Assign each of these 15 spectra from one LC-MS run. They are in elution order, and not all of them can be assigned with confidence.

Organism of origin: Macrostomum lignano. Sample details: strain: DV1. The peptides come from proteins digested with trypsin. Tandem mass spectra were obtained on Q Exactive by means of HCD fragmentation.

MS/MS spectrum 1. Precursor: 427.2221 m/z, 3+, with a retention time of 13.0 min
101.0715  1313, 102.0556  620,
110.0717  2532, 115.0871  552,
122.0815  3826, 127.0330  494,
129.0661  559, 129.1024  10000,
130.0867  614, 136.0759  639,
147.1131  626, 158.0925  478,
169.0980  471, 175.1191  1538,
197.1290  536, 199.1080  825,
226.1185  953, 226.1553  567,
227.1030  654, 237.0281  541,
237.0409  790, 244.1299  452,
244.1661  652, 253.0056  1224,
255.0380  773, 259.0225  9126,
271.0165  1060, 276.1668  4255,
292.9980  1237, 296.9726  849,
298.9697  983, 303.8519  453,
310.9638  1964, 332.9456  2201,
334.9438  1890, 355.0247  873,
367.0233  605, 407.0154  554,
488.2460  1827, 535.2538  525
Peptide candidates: {"KAGYDKQPDTR as its M+1 isotope": "85%"}
Mods: none
Backbone bonds with an ion: 4 of 10
Peak labels: imm. Q 101.07, imm. Y 136.08, y1-NH3 158.09, y1 175.12, y2 276.17, y4 488.25, b5 535.25

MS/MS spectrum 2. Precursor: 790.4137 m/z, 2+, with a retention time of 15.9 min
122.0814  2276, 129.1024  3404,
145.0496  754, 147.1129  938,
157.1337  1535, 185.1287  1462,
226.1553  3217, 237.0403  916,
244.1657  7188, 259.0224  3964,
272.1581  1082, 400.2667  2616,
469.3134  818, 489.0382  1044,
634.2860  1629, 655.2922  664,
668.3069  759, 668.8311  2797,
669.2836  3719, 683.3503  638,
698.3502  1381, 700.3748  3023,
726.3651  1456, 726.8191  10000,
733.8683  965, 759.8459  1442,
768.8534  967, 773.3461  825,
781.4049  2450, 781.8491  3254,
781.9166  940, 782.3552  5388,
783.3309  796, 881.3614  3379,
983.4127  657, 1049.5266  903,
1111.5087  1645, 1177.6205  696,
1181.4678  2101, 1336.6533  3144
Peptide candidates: {"LASMKDDAEKPKPK, carrying a sodium ion in place of a proton (+21.982 Da) at an undetermined site": "90%"}
Peak labels: y1-H2O 129.10, y1 147.11, a2 157.13, b2 185.13, y2-H2O 226.16, y2 244.17, b3 272.16, y4 469.31, b6 668.31, b12²⁺ 668.83, y12²⁺ 698.35, y13²⁺ 733.87, precursor-H2O²⁺ 781.40, b7 783.33, b9 983.41, y9 1049.53, b10 1111.51, y10 1177.62, b12 1336.65

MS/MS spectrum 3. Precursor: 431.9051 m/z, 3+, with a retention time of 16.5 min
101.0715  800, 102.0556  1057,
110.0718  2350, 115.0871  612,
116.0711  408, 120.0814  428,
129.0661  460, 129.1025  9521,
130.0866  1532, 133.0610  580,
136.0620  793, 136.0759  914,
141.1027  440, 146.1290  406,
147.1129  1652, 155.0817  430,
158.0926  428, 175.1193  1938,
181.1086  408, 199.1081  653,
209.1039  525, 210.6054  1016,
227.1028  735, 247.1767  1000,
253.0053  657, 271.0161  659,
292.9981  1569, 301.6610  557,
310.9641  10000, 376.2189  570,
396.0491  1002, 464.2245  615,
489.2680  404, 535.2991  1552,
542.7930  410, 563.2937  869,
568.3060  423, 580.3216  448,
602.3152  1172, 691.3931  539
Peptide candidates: {"GRYSVKPESAAK as its M+1 isotope": "90%"}
Mods: none
Backbone bonds with an ion: 5 of 11
Peak labels: imm. E 102.06, y1-H2O 129.10, y1-NH3 130.09, imm. Y 136.08, y1 147.11, y6²⁺ 301.66, y4 376.22, b4 464.22, a5 535.30, b5 563.29, y6 602.32, b6 691.39

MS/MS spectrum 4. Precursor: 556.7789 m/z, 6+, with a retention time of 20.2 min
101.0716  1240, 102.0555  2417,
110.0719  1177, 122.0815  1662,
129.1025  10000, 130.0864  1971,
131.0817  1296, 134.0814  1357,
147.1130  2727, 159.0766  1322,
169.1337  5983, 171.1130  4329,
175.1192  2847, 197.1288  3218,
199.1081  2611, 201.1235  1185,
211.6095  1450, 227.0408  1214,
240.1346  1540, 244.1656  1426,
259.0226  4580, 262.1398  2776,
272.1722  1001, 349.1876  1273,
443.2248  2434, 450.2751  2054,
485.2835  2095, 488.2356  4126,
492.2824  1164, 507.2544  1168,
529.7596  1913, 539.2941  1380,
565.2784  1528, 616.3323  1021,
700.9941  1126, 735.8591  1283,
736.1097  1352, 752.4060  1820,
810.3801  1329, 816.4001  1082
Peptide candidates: {"VPPTPVEEEKKPGESGKEESAAGGQAEKPEDK as its M+1 isotope": "85%"}
Mods: none
Backbone bonds with an ion: 9 of 31
Peak labels: imm. Q 101.07, imm. E 102.06, y1-H2O 129.10, y1-NH3 130.09, y1 147.11, a2 169.13, b2 197.13, y2 262.14, y4 488.24, b5 492.28, y10²⁺ 529.76, y11²⁺ 565.28, y5 616.33, y21³⁺ 700.99

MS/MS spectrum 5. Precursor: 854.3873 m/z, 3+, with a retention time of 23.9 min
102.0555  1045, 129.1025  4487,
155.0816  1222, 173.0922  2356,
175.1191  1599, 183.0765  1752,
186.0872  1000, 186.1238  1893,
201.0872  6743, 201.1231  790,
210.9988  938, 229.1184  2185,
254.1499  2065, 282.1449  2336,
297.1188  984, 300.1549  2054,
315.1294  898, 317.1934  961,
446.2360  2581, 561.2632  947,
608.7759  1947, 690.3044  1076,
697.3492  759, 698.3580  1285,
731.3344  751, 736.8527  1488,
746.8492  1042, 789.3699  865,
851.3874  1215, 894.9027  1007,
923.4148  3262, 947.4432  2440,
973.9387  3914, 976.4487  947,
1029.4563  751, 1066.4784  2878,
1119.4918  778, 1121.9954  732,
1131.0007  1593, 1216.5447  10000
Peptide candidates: {"EAVEGQTGSGGDAGKPGDSAVEDEAAR as its M+1 isotope": "99%"}
Mods: none
Backbone bonds with an ion: 17 of 26
Peak labels: a1 102.06, PG internal 155.08, a2 173.09, y1 175.12, b2-H2O 183.08, GQ internal 186.09, GK internal 186.12, b2 201.09, VE-CO internal 201.12, VE internal 229.12, b3-H2O 282.14, EGQ-H2O internal 297.12, b3 300.15, EGQ internal 315.13, y3 317.19, y4 446.24, y5 561.26, y12²⁺ 608.78, y6 690.30, y15²⁺ 736.85, y7 789.37, y18²⁺ 851.39, y19²⁺ 894.90, y20²⁺ 923.41, y9 947.44, y21²⁺ 973.94, y22-NH3²⁺ 1029.46, y23²⁺ 1066.48, y11 1119.49, y24-H2O²⁺ 1122.00, y24²⁺ 1131.00, y12 1216.54

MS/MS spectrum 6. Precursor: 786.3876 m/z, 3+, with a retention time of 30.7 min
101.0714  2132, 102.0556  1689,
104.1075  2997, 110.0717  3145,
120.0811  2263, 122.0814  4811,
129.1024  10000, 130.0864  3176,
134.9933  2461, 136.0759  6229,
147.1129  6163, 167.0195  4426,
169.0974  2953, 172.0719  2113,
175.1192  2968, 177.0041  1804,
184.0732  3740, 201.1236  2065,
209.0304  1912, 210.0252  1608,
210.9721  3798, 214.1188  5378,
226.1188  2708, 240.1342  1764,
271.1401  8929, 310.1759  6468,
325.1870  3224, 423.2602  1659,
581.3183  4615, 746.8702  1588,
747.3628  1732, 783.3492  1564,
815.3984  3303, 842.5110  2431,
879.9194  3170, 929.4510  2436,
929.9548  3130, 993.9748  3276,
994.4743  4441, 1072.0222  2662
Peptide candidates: {"VNGVEVEHSDEPREEVQIYK as its M+1 isotope": "99%"}
Mods: none
Backbone bonds with an ion: 11 of 19
Peak labels: imm. Q 101.07, imm. E 102.06, imm. H 110.07, y1-H2O 129.10, y1-NH3 130.09, imm. Y 136.08, y1 147.11, NG internal 172.07, b2 214.12, b3 271.14, y2 310.18, y3 423.26, y9²⁺ 581.32, y12²⁺ 746.87, y13²⁺ 815.40, y14²⁺ 879.92, y15²⁺ 929.45, y15²⁺ isotope 929.95, y16²⁺ 993.97, y16²⁺ isotope 994.47, y18²⁺ 1072.02

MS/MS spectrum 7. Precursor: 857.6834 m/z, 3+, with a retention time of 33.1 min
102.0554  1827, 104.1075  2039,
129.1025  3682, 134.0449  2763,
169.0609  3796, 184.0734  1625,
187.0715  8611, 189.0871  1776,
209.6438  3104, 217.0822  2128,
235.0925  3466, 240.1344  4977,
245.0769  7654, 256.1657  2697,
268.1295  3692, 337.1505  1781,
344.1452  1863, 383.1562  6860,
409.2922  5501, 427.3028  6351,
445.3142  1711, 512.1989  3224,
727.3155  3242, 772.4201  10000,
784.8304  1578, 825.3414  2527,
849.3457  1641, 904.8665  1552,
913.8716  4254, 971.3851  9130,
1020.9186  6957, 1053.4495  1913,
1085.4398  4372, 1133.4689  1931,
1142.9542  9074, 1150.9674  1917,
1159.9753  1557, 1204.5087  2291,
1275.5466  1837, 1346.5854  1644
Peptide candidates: {"EGVDEVDEEDREDLDRTDMSTD as its M+1 isotope": "99%"}
Mods: none
Backbone bonds with an ion: 13 of 21
Peak labels: a1 102.06, y1 134.04, b2-H2O 169.06, b2 187.07, ST internal 189.09, y2-H2O 217.08, y2 235.09, DE internal 245.08, b3-H2O 268.13, VDE internal 344.15, b4-H2O 383.16, b5-H2O 512.20, y12²⁺ 727.32, y13²⁺ 784.83, y7 825.34, y14²⁺ 849.35, y15-H2O²⁺ 904.87, y15²⁺ 913.87, y16²⁺ 971.39, y17²⁺ 1020.92, y9 1053.45, y18²⁺ 1085.44, y19²⁺ 1142.95

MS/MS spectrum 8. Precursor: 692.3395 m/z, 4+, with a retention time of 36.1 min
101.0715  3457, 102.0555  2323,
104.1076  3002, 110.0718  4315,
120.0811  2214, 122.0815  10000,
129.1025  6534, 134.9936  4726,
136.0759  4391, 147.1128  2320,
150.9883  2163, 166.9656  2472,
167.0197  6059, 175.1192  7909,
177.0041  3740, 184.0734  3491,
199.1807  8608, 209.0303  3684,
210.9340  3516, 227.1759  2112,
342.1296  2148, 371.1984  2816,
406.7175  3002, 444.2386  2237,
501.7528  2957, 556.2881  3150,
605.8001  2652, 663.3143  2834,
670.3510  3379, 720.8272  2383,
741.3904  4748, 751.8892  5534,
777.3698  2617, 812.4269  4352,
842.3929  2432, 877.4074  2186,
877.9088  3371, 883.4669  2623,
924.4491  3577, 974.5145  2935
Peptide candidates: {"RLEAEAAAAQAEIDDAHN[+0.9840]GRLAEADR as its M+2 isotope": "90%"}
Mods: deamidation on N18
Backbone bonds with an ion: 12 of 25
Peak labels: imm. Q 101.07, imm. E 102.06, imm. H 110.07, y1 175.12, b7²⁺ 371.20, b8²⁺ 406.72, y8²⁺ 444.24, y9²⁺ 501.75, y11²⁺ 605.80, y12²⁺ 663.31, b6 670.35, y13²⁺ 720.83, b7 741.39, y14²⁺ 777.37, b8 812.43, y16²⁺ 877.41, y16²⁺ isotope 877.91, b9 883.47

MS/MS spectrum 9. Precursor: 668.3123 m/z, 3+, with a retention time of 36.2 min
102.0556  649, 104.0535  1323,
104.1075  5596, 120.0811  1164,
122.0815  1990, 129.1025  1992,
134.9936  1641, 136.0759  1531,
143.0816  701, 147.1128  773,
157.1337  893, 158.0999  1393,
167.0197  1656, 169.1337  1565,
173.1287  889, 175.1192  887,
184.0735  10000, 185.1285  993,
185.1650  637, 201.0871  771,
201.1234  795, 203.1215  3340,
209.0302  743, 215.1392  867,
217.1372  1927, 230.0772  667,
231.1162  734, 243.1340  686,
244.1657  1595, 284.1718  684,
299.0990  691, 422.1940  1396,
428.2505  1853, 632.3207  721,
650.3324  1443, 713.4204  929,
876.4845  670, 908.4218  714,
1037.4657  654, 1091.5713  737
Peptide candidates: {"MVNDSLAEELNTQSADHK as its M+1 isotope": "60%"}
Peak labels: imm. E 102.06, imm. M 104.05, y1-H2O 129.10, y1 147.11, a2 203.12, b2 231.12, y2 284.17

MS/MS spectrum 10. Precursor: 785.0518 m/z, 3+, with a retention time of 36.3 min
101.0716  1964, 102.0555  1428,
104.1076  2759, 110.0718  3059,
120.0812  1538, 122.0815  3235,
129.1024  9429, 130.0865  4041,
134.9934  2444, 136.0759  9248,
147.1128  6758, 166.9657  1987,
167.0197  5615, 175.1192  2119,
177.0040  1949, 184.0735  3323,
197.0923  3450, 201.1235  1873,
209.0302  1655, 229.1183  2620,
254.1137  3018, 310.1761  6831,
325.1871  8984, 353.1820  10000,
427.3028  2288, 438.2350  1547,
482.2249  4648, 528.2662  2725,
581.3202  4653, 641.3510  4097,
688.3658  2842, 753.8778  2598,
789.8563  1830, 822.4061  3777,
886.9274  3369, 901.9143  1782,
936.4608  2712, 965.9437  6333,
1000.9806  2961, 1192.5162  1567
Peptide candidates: {"VN[-17.0265]GVEVEHSEEPREEVQIYK": "70%"}
Peak labels: imm. Q 101.07, imm. E 102.06, imm. H 110.07, y1-H2O 129.10, y1-NH3 130.09, imm. Y 136.08, y1 147.11, b2 197.09, VE-CO internal 201.12, VE internal 229.12, b3 254.11, y2 310.18, a4 325.19, b4 353.18, b5 482.22, y9²⁺ 581.32, y12²⁺ 753.88, y13²⁺ 822.41, y14²⁺ 886.93, b16²⁺ 901.91, y15²⁺ 936.46, b17²⁺ 965.94, y16²⁺ 1000.98, b11 1192.52

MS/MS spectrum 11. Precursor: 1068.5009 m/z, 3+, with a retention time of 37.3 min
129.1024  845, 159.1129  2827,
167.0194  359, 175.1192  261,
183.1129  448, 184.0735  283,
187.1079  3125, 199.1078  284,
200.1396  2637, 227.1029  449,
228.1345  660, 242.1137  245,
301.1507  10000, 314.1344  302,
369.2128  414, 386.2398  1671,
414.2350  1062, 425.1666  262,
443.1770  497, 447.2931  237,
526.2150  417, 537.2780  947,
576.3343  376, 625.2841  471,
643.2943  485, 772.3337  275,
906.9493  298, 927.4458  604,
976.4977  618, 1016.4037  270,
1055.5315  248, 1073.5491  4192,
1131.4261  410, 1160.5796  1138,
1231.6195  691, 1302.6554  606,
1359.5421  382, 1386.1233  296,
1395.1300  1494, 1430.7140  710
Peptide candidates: {"SVNIPESETVEEDDLDGAAASPPSTDETAKK as its M+1 isotope": "90%"}
Mods: none
Backbone bonds with an ion: 11 of 30
Peak labels: y1-H2O 129.10, a2 159.11, b2 187.11, PE-CO internal 199.11, AK internal 200.14, PE internal 227.10, NI internal 228.13, b3 301.15, PES internal 314.13, a4 386.24, b4 414.24, PESE internal 443.18, y4 447.29, y10²⁺ 537.28, y5 576.33, PESETV internal 643.29, y9 976.50, y10-H2O 1055.53, y10 1073.55, y11 1160.58, y12 1231.62, y13 1302.66, y27-H2O²⁺ 1386.12, y27²⁺ 1395.13, y15 1430.71

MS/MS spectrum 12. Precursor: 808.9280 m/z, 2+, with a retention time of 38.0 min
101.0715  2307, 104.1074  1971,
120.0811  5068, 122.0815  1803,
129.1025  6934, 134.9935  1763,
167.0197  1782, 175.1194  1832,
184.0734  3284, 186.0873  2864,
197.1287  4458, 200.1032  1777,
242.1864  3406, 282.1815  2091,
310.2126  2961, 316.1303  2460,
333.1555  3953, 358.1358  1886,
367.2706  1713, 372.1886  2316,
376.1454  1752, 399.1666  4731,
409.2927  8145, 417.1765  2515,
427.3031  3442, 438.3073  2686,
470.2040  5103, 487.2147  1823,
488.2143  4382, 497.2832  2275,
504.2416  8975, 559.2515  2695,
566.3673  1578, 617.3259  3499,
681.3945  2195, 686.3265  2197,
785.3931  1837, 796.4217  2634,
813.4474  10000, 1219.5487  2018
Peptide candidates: {"QGFTAAQVPVIKQDN as its M+1 isotope": "90%"}
Mods: none
Backbone bonds with an ion: 6 of 14
Peak labels: a1 101.07, imm. F 120.08, b2 186.09, VP internal 197.13, AQ internal 200.10, IK internal 242.19, PVI internal 310.21, b3-NH3 316.13, b3 333.16, y3-H2O 358.14, KQD internal 372.19, y3 376.15, b4-NH3 417.18, PVIK internal 438.31, y4-NH3 487.21, b5-NH3 488.21, y4 504.24, b6-NH3 559.25, PVIKQ internal 566.37, y5 617.33, PVIKQD internal 681.39, b7-H2O 686.33, b8-H2O 785.39, y7-NH3 796.42, y7 813.45

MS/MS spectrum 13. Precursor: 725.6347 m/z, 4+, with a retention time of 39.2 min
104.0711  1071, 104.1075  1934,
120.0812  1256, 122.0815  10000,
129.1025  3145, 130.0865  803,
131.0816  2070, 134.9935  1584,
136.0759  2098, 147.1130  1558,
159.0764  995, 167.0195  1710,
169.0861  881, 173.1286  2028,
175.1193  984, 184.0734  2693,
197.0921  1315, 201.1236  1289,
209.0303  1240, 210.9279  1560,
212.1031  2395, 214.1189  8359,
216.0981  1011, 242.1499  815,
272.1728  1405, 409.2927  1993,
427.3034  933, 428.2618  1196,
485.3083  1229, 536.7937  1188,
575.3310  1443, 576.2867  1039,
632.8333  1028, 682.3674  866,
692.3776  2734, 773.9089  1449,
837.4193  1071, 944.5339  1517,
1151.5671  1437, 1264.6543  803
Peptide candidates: {"VNIPNPDKNSNEIVVIGYQDKAEAAAK as its M+2 isotope": "55%"}
Peak labels: y1-H2O 129.10, y1-NH3 130.09, imm. Y 136.08, y1 147.11, b2-NH3 197.09, y2-NH3 201.12, b2 214.12, y11²⁺ 576.29, y12²⁺ 632.83, y13²⁺ 682.37, y11 1151.57, y12 1264.65

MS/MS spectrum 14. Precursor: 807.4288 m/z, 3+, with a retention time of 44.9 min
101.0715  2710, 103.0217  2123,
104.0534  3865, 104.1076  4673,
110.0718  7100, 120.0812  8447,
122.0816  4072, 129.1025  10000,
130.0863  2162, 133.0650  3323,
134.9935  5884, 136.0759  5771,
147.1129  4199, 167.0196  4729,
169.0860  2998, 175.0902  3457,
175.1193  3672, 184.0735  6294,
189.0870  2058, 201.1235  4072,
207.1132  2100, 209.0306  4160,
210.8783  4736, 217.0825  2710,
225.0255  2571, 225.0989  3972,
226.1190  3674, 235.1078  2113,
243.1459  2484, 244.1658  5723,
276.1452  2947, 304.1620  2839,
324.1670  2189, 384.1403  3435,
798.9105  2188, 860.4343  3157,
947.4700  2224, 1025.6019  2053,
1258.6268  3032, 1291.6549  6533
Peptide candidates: unknown

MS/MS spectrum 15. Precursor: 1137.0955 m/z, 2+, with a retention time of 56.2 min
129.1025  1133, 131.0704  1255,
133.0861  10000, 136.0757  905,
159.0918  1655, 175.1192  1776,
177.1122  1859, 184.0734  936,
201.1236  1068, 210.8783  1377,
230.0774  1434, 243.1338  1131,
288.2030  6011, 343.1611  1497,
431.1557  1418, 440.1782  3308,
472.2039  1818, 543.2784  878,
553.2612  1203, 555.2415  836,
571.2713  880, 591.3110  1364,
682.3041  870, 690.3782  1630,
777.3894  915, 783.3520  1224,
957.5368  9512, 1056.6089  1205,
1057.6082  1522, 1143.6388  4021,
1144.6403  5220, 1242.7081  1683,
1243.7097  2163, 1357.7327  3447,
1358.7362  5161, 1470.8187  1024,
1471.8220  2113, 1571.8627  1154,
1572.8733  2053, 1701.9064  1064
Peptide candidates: {"EVDGGLETIDVSVPAVVTSDLR as its M+2 isotope": "99%"}
Mods: none
Backbone bonds with an ion: 12 of 21
Peak labels: y1 175.12, a2 201.12, DGG internal 230.08, LE internal 243.13, y2 288.20, DGGL internal 343.16, b5-H2O 440.18, a6 543.28, b6-H2O 553.26, b6 571.27, y5 591.31, b7-H2O 682.30, y6 690.38, b8-H2O 783.35, y9 957.54, y10 1056.61, y10 isotope 1057.61, y11 1143.64, y11 isotope 1144.64, y12 1242.71, y12 isotope 1243.71, y13 1357.73, y13 isotope 1358.74, y14 1470.82, y14 isotope 1471.82, y15 1571.86, y15 isotope 1572.87